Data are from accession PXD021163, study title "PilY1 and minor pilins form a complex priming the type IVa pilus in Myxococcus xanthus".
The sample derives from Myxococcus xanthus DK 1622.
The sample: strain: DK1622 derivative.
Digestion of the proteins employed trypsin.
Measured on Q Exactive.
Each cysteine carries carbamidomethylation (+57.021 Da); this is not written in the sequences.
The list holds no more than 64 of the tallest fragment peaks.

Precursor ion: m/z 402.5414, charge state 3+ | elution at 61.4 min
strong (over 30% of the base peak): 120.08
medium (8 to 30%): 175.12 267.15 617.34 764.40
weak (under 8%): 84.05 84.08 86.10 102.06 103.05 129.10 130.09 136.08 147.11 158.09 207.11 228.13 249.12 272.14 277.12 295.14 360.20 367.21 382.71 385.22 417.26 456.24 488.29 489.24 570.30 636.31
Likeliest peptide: FFFFEANRK
Confidence: 99%
Precursor error: -0.5 ppm
From protein: Tetratricopeptide repeat protein (MXAN_4870, Q1D2U5)
Neutral mass: 1204.602 Da
Order not shown by the fragments: N7-R8
Peaks accounted for:
ion	m/z
immonium E-H2O	84.05
immonium K-NH3	84.08
immonium E	102.06
immonium F	120.08
y1-H2O	129.10
y1-NH3	130.09
y1	147.11
int. FE-CO	249.12
a2	267.15
int. FE	277.12
b2	295.14
y6 2+	382.71
y3	417.26
y7 2+	456.24
y4	488.29
y5	617.34
y6	764.40